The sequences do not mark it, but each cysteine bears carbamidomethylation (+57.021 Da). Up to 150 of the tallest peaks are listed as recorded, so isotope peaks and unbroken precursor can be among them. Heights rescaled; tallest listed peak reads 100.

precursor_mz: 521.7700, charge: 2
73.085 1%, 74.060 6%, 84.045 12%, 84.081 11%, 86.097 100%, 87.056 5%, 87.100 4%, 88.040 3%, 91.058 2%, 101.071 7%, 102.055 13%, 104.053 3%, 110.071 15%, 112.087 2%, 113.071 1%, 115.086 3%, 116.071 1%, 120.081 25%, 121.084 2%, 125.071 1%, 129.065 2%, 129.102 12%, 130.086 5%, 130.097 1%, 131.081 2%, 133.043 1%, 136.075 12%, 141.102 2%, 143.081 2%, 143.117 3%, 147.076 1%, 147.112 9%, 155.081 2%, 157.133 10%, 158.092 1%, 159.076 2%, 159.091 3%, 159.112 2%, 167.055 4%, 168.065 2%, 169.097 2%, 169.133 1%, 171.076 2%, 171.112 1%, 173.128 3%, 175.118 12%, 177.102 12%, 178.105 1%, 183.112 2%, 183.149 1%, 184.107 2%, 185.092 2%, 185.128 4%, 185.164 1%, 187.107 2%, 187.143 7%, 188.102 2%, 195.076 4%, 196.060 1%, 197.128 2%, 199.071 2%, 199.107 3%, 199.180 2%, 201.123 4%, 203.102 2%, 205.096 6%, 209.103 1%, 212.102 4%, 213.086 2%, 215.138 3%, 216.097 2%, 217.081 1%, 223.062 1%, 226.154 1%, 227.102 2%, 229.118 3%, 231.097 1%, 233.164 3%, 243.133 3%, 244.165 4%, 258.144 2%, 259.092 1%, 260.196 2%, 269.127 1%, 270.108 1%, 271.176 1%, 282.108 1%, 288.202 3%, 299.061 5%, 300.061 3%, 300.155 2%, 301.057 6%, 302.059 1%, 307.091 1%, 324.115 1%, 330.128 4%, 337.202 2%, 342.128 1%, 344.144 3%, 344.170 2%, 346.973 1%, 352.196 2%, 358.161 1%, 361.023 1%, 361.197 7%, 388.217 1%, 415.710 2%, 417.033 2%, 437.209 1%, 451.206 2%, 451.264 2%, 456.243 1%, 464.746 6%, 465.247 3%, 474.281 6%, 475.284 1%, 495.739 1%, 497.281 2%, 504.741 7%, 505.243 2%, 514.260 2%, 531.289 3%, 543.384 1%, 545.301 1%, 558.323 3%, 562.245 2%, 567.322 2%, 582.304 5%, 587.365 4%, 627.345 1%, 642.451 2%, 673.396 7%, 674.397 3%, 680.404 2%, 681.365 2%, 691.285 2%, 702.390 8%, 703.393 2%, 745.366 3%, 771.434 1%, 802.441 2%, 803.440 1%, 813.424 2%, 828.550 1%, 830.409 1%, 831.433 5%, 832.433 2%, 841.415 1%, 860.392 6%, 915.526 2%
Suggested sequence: NPEDLIWR
Match probability: 99%
PTMs: none | Chemical formula: C47H71N13O14 | Calculated mass: 1041.5243 Da | Matched intensity: 37% | Protein match: Methylmalonyl-CoA mutase, mitochondrial (MMUT, A0A671UGK9) | Position in protein: 59-66 | Organism: Sparus aurata | Measured neutral mass: 1041.525 Da | Order not fixed by the main ion series: none
Fragment assignments: 84.05 imm E-H2O, 86.10 imm L/I, 87.06 a1, 87.10 imm L/I iso1, 88.04 imm D, 102.06 imm E, 112.09 imm R-NH3, 158.09 y1-NH3, 159.09 imm W, 175.12 y1, 184.11 a2, 195.08 b2-NH3, 212.10 b2, 324.12 b3-NH3, 342.13 internal-PED, 344.17 y2-NH3, 358.16 internal-EDL, 361.20 y2, 464.75 y7++, 465.25 y7++ iso1, 474.28 y3, 475.28 y3 iso1, 587.37 y4, 702.39 y5, 703.39 y5 iso1, 813.42 y6-H2O, 831.43 y6, 832.43 y6 iso1
Looks chimeric with: ALDYYMLR, 2+, precursor 522.76. Ions: 185.13 b2, 288.20 y2, 300.16 b3, 582.30 y4, 745.37 y5, 860.39 y6

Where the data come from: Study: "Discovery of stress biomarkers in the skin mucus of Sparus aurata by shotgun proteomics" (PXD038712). The material is from Sparus aurata. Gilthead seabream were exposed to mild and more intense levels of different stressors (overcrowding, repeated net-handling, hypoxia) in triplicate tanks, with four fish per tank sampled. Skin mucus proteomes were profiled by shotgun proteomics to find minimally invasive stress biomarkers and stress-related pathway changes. Conditions of this sample: material: skin mucus; treatment: hypoxia. The enzyme used for digestion was trypsin. Data were collected on Q Exactive.